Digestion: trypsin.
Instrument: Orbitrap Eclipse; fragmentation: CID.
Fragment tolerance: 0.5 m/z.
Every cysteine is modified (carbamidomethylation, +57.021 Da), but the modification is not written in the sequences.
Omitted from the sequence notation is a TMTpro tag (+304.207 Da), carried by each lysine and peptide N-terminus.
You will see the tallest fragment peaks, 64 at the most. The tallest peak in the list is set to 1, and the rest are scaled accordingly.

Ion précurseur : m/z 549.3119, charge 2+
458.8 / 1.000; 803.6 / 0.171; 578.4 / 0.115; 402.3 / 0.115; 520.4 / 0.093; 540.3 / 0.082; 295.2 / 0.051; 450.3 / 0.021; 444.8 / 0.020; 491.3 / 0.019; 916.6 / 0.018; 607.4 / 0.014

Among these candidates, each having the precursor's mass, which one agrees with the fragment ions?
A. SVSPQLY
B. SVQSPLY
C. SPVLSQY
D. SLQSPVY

A (SVSPQLY).

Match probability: 0.99
Ion assignments: 295.2 is y2, 491.3 is b2, 520.4 is y4, 540.3 is precursor-18(2+), 578.4 is b3, 607.4 is y5, 803.6 is b5, 916.6 is b6